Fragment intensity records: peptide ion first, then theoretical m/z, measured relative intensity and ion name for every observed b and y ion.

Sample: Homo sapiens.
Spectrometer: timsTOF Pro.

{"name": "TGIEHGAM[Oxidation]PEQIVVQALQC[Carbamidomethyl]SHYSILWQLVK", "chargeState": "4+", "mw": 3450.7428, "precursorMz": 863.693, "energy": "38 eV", "mzs": [244.166,246.181,272.160,359.265,393.747,401.203,407.182,455.708,487.324,520.229,538.262,584.259,595.283,640.801,643.866,666.321,673.403,687.382,690.335,739.869,767.398,786.487,813.356,831.427,839.417,887.969,895.959,923.488,959.988,986.603,987.517,1037.051,1039.451,1086.585,1143.127,1149.667,1167.510,1207.157,1373.758,1379.662,1533.788], "intensities": [9.2,17.9,16.9,23.2,7.1,8.4,23.2,19.8,8.4,25.9,10.3,30.6,12.7,39.6,18.2,18.7,11.3,15.6,21.1,24.3,18.5,11.3,100.0,20.8,11.1,13.2,11.3,20.8,19.5,16.9,28.5,22.4,13.7,50.7,14.2,11.9,8.4,9.2,11.1,13.5,6.6], "ann": ["y(4)^2+","y(2)","b(3)","y(3)","y(6)^2+","b(4)","b(8)^2+","b(9)^2+","y(4)","b(10)^2+","b(5)","b(11)^2+","b(6)","b(12)^2+","y(10)^2+","b(7)","y(5)","y(11)^2+","b(13)^2+","b(14)^2+","y(12)^2+","y(6)","b(8)","y(13)^2+","b(16)^2+","y(14)^2+","b(17)^2+","y(15)^2+","b(18)^2+","y(8)","y(16)^2+","y(17)^2+","b(10)","y(18)^2+","y(19)^2+","y(9)","b(11)","y(20)^2+","y(11)","b(13)","y(12)"]}

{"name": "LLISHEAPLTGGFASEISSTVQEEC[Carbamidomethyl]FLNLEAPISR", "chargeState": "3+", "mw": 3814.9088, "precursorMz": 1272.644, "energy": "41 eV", "mzs": [262.151,472.288,543.325,660.342,672.367,693.393,764.430,785.452,868.965,899.495,1006.520,1012.579,1056.055,1075.615,1120.084,1132.636,1329.142,1459.218,1572.781,1672.821], "intensities": [67.6,53.3,63.8,10.5,54.3,56.2,63.8,60.9,47.6,40.9,66.7,38.1,100.0,10.5,21.9,9.5,61.9,46.7,60.9,69.5], "ann": ["y(2)","y(4)","y(5)","y(11)^2+","y(6)","b(6)","b(7)","y(7)","b(17)^2+","y(8)","b(20)^2+","y(9)","b(21)^2+","b(10)","b(22)^2+","b(11)","b(25)^2+","b(27)^2+","b(29)^2+","b(31)^2+"]}

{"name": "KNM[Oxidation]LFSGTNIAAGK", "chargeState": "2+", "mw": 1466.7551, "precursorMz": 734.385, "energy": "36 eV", "mzs": [275.171,346.208,390.181,459.293,503.265,573.336,650.333,674.383,731.405,737.365,794.387,818.437,895.434,965.505,1009.477,1078.589,1122.561,1193.598,1225.625,1264.635,1339.667], "intensities": [80.6,100.0,12.0,28.8,15.2,34.0,30.4,13.1,14.1,23.6,26.7,74.4,18.3,42.9,12.6,5.2,22.0,40.3,10.5,5.8,5.2], "ann": ["y(3)","y(4)","b(3)","y(5)","b(4)","y(6)","b(5)","y(7)","y(8)","b(6)","b(7)","y(9)","b(8)","y(10)","b(9)","y(11)","b(10)","b(11)","y(12)","b(12)","y(13)"]}

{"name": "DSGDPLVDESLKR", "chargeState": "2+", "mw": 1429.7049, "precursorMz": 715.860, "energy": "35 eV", "mzs": [203.066,375.115,472.167,503.330,585.251,632.373,684.320,747.400,799.347,846.468,959.552,1056.605,1171.632], "intensities": [23.0,55.3,42.1,32.9,16.4,42.1,42.1,100.0,15.1,7.2,46.7,21.7,35.5], "ann": ["b(2)","b(4)","b(5)","y(4)","b(6)","y(5)","b(7)","y(6)","b(8)","y(7)","y(8)","y(9)","y(10)"]}

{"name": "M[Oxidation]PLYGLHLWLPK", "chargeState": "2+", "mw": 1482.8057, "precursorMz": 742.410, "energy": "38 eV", "mzs": [244.166,245.095,357.250,358.180,521.243,543.329,578.264,656.413,691.348,793.472,828.407,906.556,941.491,963.577,1126.641,1127.571,1239.725,1240.655,1336.778], "intensities": [100.0,58.5,74.8,73.2,60.2,36.6,21.9,18.7,68.3,43.9,41.5,30.9,47.1,76.4,21.9,26.0,39.0,19.5,19.5], "ann": ["y(2)","b(2)","y(3)","b(3)","b(4)","y(4)","b(5)","y(5)","b(6)","y(6)","b(7)","y(7)","b(8)","y(8)","y(9)","b(9)","y(10)","b(10)","y(11)"]}

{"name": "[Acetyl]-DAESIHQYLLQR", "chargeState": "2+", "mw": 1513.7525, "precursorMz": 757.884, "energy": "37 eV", "mzs": [303.178,358.124,416.262,445.157,529.346,558.241,692.409,695.299,820.468,823.358,957.526,1070.611,1157.643,1212.589,1286.685], "intensities": [40.2,100.0,34.8,73.2,81.2,21.4,51.8,58.9,81.2,49.1,71.4,8.9,46.4,28.6,72.3], "ann": ["y(2)","b(3)","y(3)","b(4)","y(4)","b(5)","y(5)","b(6)","y(6)","b(7)","y(7)","y(8)","y(9)","b(10)","y(10)"]}

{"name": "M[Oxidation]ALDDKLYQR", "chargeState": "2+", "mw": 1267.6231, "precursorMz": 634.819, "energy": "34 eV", "mzs": [219.080,303.178,332.164,447.191,466.241,562.218,579.325,690.313,707.420,803.397,822.447,937.474,1050.558,1121.595], "intensities": [55.4,29.2,39.5,28.3,100.0,28.3,63.5,25.8,35.6,23.6,22.7,42.1,33.5,18.9], "ann": ["b(2)","y(2)","b(3)","b(4)","y(3)","b(5)","y(4)","b(6)","y(5)","b(7)","y(6)","y(7)","y(8)","y(9)"]}

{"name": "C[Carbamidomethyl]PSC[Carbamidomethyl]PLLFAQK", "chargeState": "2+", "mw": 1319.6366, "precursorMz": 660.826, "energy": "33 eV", "mzs": [345.123,493.277,606.361,715.290,816.498,828.374,975.443,976.528,1046.480,1063.560,1160.613], "intensities": [51.0,86.7,64.3,100.0,11.2,45.9,42.8,68.4,39.8,23.5,39.8], "ann": ["b(3)","y(4)","y(5)","b(6)","y(7)","b(7)","b(8)","y(8)","b(9)","y(9)","y(10)"]}

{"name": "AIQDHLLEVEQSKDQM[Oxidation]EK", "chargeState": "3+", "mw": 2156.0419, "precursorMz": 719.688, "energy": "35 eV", "mzs": [283.140,313.187,397.689,428.214,441.205,460.745,505.235,510.280,551.249,565.273,569.756,619.290,666.276,678.357,683.811,740.353,746.394,791.441,794.371,796.895,803.907,865.425,867.936,881.403,920.484,922.938,941.454,986.968,1005.975,1009.462,1019.552,1138.505,1148.595,1366.615,1479.700], "intensities": [70.5,50.0,100.0,24.6,62.3,26.2,20.5,52.4,62.3,58.2,47.5,87.7,54.9,9.0,67.2,36.1,9.0,45.1,40.2,20.5,46.7,38.5,32.0,55.8,20.5,71.3,66.4,70.5,46.7,30.3,63.9,53.3,32.8,32.8,22.9], "ann": ["b(5)^2+","b(3)","y(6)^2+","b(4)","y(7)^2+","b(8)^2+","y(8)^2+","b(9)^2+","y(4)","b(5)","y(9)^2+","y(10)^2+","y(5)","b(6)","y(11)^2+","y(12)^2+","b(13)^2+","b(7)","y(6)","y(13)^2+","b(14)^2+","y(14)^2+","b(15)^2+","y(7)","b(8)","y(15)^2+","b(16)^2+","y(16)^2+","b(17)^2+","y(8)","b(9)","y(9)","b(10)","y(11)","y(12)"]}

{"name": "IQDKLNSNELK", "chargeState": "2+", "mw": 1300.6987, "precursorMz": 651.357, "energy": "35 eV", "mzs": [260.197,590.314,704.357,799.431,817.441,945.536,1060.563], "intensities": [100.0,44.1,55.9,52.9,32.3,36.3,51.0], "ann": ["y(2)","y(5)","y(6)","b(7)","y(7)","y(8)","y(9)"]}

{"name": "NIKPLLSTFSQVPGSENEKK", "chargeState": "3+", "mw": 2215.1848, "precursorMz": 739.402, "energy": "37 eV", "mzs": [228.134,275.208,356.229,367.688,404.250,434.269,444.725,494.259,507.803,518.293,551.319,558.288,566.366,601.804,615.348,647.336,664.882,679.450,734.368,741.919,766.482,769.378,791.389,825.920,867.530,888.442,930.989,987.511,995.036,1014.598,1101.630,1115.569,1202.601,1229.689,1328.757], "intensities": [24.0,4.9,13.0,16.9,9.2,12.6,93.5,16.9,14.5,12.2,13.6,11.2,7.3,20.8,17.7,7.1,16.3,19.8,8.1,10.2,14.1,4.5,15.7,10.6,15.1,100.0,4.9,8.4,12.4,8.1,14.7,5.5,2.2,9.4,4.5], "ann": ["b(2)","y(2)","b(3)","y(6)^2+","y(3)","b(8)^2+","y(8)^2+","y(9)^2+","b(9)^2+","y(4)","b(10)^2+","y(10)^2+","b(5)","y(11)^2+","b(11)^2+","y(5)","b(12)^2+","b(6)","y(6)","b(14)^2+","b(7)","y(14)^2+","y(7)","y(15)^2+","b(8)","y(8)","y(17)^2+","y(9)","y(18)^2+","b(9)","b(10)","y(10)","y(11)","b(11)","b(12)"]}

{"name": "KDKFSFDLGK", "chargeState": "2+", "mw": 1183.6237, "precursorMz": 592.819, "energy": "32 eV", "mzs": [204.134,244.129,317.218,372.224,432.245,519.293,579.314,606.325,666.346,753.393,813.414,868.420,941.509,981.504,1038.526,1056.536], "intensities": [47.1,26.7,91.8,41.3,22.7,18.6,52.9,27.3,100.0,30.2,66.8,47.7,61.0,48.3,37.2,71.5], "ann": ["y(2)","b(2)","y(3)","b(3)","y(4)","b(4)","y(5)","b(5)","y(6)","b(6)","y(7)","b(7)","y(8)","b(8)","b(9)","y(9)"]}

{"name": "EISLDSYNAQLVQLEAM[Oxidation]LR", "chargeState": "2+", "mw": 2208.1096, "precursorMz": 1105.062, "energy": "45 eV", "mzs": [288.203,330.166,435.238,443.250,506.276,558.277,635.318,645.309,748.402,808.372,876.461,922.415,975.529,993.452,1088.613,1121.511,1216.672,1234.595,1287.709,1333.663,1401.752,1564.815,1651.847], "intensities": [65.5,63.1,56.0,47.6,75.0,25.0,98.8,86.9,73.8,29.8,100.0,66.7,32.2,26.2,31.0,57.1,27.4,54.8,31.0,33.3,11.9,13.1,44.0], "ann": ["y(2)","b(3)","y(3)","b(4)","y(4)","b(5)","y(5)","b(6)","y(6)","b(7)","y(7)","b(8)","y(8)","b(9)","y(9)","b(10)","y(10)","b(11)","y(11)","b(12)","y(12)","y(13)","y(14)"]}